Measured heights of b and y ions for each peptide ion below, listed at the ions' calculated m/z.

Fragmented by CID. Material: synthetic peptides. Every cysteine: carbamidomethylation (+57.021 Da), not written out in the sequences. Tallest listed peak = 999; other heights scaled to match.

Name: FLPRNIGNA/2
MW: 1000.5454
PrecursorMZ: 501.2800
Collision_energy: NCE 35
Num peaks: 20
204.0979 16 y2
261.1194 312 y3
261.1598 312 b2
322.6774 1 y6(2+)
358.2125 5 b3
371.2037 851 y7(2+)
371.2239 851 b6(2+)
374.2034 8 y4
399.7347 4 b7(2+)
427.7458 14 y8(2+)
456.7561 152 b8(2+)
488.2463 10 y5
514.3137 9 b4
628.3566 8 b5
644.3475 12 y6
741.4002 999 y7
741.4406 999 b6
798.4621 49 b7
854.4843 3 y8
912.5050 1 b8

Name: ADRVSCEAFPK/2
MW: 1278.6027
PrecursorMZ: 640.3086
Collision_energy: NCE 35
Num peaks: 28
187.0713 1 b2
244.1656 300 y2
265.1401 2 b5(2+)
296.1605 1 y5(2+)
343.1725 27 b3
345.1554 2 b6(2+)
376.1758 1 y6(2+)
391.2340 58 y3
409.6767 10 b7(2+)
419.6918 1 y7(2+)
442.2408 9 b4
445.1953 15 b8(2+)
462.2711 127 y4
469.2260 4 y8(2+)
518.7295 15 b9(2+)
529.2729 16 b5
547.2766 417 y9(2+)
567.2559 9 b10(2+)
591.3137 28 y5
689.3035 16 b6
751.3444 22 y6
818.3461 223 b7
838.3763 40 y7
889.3832 202 b8
937.4448 38 y8
1036.4517 999 b9
1093.5459 1 y9
1133.5044 4 b10

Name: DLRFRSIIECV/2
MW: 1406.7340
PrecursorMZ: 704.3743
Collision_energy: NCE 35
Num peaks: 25
229.1183 2 b2
278.1169 19 y2
344.6981 4 b5(2+)
385.2194 8 b3
388.2141 4 b6(2+)
407.1595 8 y3
444.7561 9 b7(2+)
501.2982 20 b8(2+)
512.2682 1 y8(2+)
520.2436 6 y4
532.2878 5 b4
565.8195 123 b9(2+)
590.3188 36 y9(2+)
633.3276 5 y5
645.8348 69 b10(2+)
646.8608 999 y10(2+)
688.3889 18 b5
720.3597 2 y6
775.4210 1 b6
876.4608 11 y7
888.5050 2 b7
1001.5891 5 b8
1023.5292 30 y8
1130.6317 23 b9
1179.6302 1 y9

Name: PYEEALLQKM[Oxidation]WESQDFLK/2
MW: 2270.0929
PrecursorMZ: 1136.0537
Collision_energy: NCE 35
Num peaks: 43
390.1660 199 b3
407.2653 304 y3
519.2086 252 b4
522.2922 160 y4
590.2457 337 b5
600.2737 21 y9(2+)
610.3050 40 b10(2+)
650.3508 91 y5
664.3212 24 y10(2+)
703.3297 816 b6
703.3447 816 b11(2+)
728.3505 28 y11(2+)
737.3828 719 y6
767.8660 53 b12(2+)
784.8925 45 y12(2+)
811.3820 18 b13(2+)
816.4138 577 b7
841.4346 101 y13(2+)
866.4254 288 y7
875.4113 79 b14(2+)
876.9531 127 y14(2+)
932.9247 258 b15(2+)
941.4744 258 y15(2+)
944.4724 589 b8
1005.9957 222 y16(2+)
1006.4589 331 b16(2+)
1052.5048 618 y8
1063.0010 320 b17(2+)
1072.5674 999 b9
1087.5273 221 y17(2+)
1199.5402 669 y9
1219.6028 214 b10
1327.6351 698 y10
1405.6820 218 b11
1455.6937 598 y11
1534.7246 616 b12
1568.7777 594 y12
1621.7567 93 b13
1681.8618 238 y13
1749.8153 124 b14
1752.8989 180 y14
1864.8422 514 b15
1881.9415 21 y15

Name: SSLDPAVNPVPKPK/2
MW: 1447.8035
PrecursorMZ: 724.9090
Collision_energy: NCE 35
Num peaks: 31
244.1656 72 y2
288.1554 9 b3
372.2605 13 y3
390.2423 3 y7(2+)
403.1823 118 b4
439.7766 13 y8(2+)
469.3133 215 y4
475.2951 8 y9(2+)
500.2351 6 b5
523.8215 999 y10(2+)
568.3817 16 y5
571.2722 32 b6
581.3350 146 y11(2+)
603.3299 7 b12(2+)
637.8770 104 y12(2+)
665.4344 271 y6
670.3406 211 b7
681.3930 37 y13(2+)
779.4774 362 y7
784.3835 87 b8
878.5458 99 y8
881.4363 12 b9
949.5829 48 y9
980.5048 146 b10
1046.6357 592 y10
1077.5575 6 b11
1161.6626 66 y11
1205.6525 40 b12
1274.7467 10 y12
1302.7052 4 b13
1361.7787 1 y13

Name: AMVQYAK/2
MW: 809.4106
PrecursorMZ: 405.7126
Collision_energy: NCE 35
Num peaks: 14
147.1128 19 y1
203.0849 294 b2
218.1499 19 y2
255.1396 1 y4(2+)
302.1533 61 b3
304.6738 41 y5(2+)
370.1940 51 y6(2+)
381.2133 59 y3
430.2119 13 b4
509.2718 196 y4
593.2752 17 b5
608.3402 999 y5
664.3123 42 b6
739.3807 26 y6

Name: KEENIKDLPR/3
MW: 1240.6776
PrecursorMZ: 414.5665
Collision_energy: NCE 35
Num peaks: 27
136.5895 2 y2(2+)
175.1190 23 y1
193.1315 2 y3(2+)
250.6450 5 y4(2+)
251.1188 2 b4(2+)
258.1448 7 b2
272.1717 84 y2
314.6925 95 y5(2+)
371.2345 53 y6(2+)
371.7083 53 b6(2+)
385.2558 220 y3
387.1874 22 b3
428.2560 70 y7(2+)
429.2218 76 b7(2+)
485.7638 55 b8(2+)
492.7773 171 y8(2+)
500.2827 646 y4
501.2303 183 b4
534.2902 10 b9(2+)
557.2986 999 y9(2+)
614.3144 117 b5
628.3777 74 y5
741.4617 6 y6
742.4094 12 b6
855.5047 2 y7
857.4363 1 b7
970.5204 1 b8

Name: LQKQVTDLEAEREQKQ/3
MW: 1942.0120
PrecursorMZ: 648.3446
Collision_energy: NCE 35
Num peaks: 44
202.1186 1 y3(2+)
242.1499 77 b2
275.1714 14 y2
299.1896 1 b5(2+)
344.6905 22 y5(2+)
370.2449 13 b3
403.2299 20 y3
407.2269 5 b7(2+)
409.2118 3 y6(2+)
444.7303 31 y7(2+)
463.7689 7 b8(2+)
498.3035 47 b4
509.2516 6 y8(2+)
528.2902 11 b9(2+)
532.2725 7 y4
563.8088 10 b10(2+)
565.7936 104 y9(2+)
597.3719 33 b5
623.3071 21 y10(2+)
628.3301 2 b11(2+)
673.8309 94 y11(2+)
688.3737 22 y5
698.4196 12 b6
706.3806 23 b12(2+)
723.3652 199 y12(2+)
770.9019 76 b13(2+)
787.3945 426 y13(2+)
813.4465 56 b7
817.4163 20 y6
834.9312 119 b14(2+)
851.4420 999 y14(2+)
888.4534 31 y7
898.9787 419 b15(2+)
915.4713 14 y15(2+)
926.5306 7 b8
1017.4960 12 y8
1055.5731 10 b9
1126.6102 2 b10
1130.5801 12 y9
1245.6069 2 y10
1255.6528 10 b11
1346.6547 4 y11
1411.7540 3 b12
1445.7230 2 y12